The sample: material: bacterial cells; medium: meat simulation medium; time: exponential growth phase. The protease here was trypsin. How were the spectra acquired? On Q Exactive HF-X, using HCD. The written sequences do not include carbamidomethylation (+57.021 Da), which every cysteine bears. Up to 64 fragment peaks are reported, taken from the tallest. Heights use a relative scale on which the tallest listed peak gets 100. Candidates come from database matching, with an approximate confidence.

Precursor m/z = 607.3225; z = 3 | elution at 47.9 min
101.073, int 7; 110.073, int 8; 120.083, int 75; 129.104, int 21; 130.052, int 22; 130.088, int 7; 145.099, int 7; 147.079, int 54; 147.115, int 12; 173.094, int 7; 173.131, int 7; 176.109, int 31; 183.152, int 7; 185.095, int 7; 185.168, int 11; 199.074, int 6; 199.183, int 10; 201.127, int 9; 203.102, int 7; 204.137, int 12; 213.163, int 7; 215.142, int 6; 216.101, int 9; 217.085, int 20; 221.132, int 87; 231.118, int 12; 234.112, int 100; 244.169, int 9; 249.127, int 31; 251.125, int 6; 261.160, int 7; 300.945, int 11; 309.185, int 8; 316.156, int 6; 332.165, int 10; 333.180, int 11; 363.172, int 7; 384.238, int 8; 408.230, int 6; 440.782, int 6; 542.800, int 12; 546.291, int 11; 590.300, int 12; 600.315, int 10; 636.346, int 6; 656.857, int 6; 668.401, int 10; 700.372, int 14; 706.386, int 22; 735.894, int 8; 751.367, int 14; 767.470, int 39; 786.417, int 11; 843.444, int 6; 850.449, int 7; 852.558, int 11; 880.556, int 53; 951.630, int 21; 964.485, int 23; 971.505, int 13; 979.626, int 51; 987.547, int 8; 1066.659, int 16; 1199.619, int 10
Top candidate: FTTASIDLGAHPEYLGK (99%)
Precursor error: +16.7 ppm; Share of listed intensity explained: 36%; Neutral mass: 1818.946 Da; Specificity: one end was not made by the enzyme
Peak annotations:
110.073: immonium H
120.083: immonium F
129.104: y1-H2O
130.088: y1-NH3
147.115: y1
204.137: y2
221.132: a2
231.118: b2-H2O
249.127: b2
316.156: internal-SID
332.165: b3-H2O
542.800: y10²⁺
600.315: y11²⁺
656.857: y12²⁺
700.372: y13²⁺
706.386: y6
735.894: y14²⁺
786.417: y15²⁺
843.444: y7
971.505: y9
1199.619: y11